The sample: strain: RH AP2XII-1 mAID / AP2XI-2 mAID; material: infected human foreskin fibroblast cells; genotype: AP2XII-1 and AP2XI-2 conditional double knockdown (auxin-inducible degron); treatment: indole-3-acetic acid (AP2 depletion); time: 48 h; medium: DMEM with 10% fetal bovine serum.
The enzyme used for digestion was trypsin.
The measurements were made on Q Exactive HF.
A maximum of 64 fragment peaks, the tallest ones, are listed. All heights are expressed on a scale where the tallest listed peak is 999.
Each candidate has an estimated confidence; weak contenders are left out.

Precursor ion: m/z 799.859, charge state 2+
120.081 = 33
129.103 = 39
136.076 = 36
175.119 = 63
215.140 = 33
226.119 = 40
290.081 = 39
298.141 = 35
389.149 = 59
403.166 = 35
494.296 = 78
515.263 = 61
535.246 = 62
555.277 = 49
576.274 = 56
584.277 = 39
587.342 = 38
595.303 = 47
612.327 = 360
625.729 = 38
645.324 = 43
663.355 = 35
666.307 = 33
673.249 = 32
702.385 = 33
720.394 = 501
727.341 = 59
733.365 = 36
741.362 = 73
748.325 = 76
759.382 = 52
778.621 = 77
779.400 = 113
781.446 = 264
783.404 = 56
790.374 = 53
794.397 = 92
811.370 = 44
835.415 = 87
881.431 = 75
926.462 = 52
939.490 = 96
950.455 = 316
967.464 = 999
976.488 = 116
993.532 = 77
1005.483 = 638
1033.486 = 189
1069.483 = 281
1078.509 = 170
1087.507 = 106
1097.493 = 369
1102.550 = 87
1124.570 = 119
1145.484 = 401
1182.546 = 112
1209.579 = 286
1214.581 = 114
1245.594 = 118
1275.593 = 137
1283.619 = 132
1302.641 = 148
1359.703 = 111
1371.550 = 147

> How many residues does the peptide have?
Residues: 13.

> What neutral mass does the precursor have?
1597.703 Da, calculated as (m/z − 1.00728) × 2.

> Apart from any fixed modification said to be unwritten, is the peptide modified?
Yes, as follows: carbamidomethylation on C2 and oxidation on M5.

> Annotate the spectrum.
- y4, 494.296
- y6 +PE, 720.394
- y7 +D, 835.415
- y8 +D, 950.455
- y9 +M[Oxidation], 1097.493
- b3 +VC[Carbamidomethyl]E, 389.149
- y1-H2O, 129.103
- y6-H2O, 702.385
- y9-CH4SO, 1033.486
- immonium F, 120.081

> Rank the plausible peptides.
VC[Carbamidomethyl]ELM[Oxidation]DDPESFLK
Probability correct: 99%

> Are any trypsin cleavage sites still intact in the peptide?
None were missed.

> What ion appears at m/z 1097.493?
The peak at m/z 1097.493 belongs to y9, i.e. the last 9 residues (MDDPESFLK), charge 1+.